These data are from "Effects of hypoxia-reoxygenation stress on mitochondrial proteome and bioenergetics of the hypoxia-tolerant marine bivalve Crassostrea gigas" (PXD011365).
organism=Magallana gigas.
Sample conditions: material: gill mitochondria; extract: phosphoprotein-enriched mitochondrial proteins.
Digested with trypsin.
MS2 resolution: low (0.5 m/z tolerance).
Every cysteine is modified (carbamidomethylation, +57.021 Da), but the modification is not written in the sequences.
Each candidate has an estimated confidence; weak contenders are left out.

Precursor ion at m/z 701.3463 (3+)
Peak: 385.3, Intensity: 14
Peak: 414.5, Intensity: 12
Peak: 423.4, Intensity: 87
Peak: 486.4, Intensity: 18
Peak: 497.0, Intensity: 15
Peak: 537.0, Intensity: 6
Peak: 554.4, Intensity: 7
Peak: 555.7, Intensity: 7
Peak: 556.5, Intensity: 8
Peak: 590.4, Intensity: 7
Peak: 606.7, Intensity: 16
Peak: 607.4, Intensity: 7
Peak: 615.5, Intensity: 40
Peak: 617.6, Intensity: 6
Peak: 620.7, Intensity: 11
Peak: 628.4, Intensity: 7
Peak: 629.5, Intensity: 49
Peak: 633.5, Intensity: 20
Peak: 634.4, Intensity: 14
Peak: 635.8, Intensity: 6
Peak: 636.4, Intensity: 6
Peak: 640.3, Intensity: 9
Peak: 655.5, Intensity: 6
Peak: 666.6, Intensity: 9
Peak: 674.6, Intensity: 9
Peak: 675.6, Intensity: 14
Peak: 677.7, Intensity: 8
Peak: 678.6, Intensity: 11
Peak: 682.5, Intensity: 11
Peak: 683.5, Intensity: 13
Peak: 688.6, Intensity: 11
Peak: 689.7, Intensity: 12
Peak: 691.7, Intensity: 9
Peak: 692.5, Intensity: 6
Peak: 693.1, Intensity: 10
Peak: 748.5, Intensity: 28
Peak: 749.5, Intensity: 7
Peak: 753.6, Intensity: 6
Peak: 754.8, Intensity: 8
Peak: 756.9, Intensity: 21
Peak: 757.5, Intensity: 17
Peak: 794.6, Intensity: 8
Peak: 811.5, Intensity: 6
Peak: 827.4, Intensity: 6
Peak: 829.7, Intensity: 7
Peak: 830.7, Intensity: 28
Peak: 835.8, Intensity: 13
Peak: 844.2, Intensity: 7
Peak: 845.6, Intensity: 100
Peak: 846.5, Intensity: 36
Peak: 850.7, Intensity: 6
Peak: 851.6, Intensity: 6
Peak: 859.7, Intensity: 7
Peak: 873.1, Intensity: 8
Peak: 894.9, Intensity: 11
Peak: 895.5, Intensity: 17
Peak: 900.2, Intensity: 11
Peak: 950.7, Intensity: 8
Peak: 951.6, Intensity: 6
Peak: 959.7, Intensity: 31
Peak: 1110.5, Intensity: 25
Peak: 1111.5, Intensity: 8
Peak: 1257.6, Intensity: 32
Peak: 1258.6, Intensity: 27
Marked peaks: y3+ 385.3 | y7++ 423.4 | y4+ 486.4 | y8++ 497.0 | b5+ 590.4 | b10++ 629.5 | y5+ 633.5 | y15+++ 640.3 | y11-H2O++ 666.6 | y11++ 675.6 | y16+++ or b11++ 677.7 | y6+ 748.5 | y6+ M+1 749.5 | y12++ 756.9 | y13++ 830.7 | y7+ 845.6 | y7+ M+1 846.5 | b14++ 859.7 | y14++ 894.9 | y15++ 959.7 | b9+ 1110.5 | b9+ M+1 1111.5 | b10+ 1257.6 | b10+ M+1 1258.6
Possible identities: {"ALEEFYDKNFPDFTPLR": 0.99}
Mods: none
Elemental formula: C99H140N22O29
Calculated mass: 2101.0157 Da
Intensity explained: 61%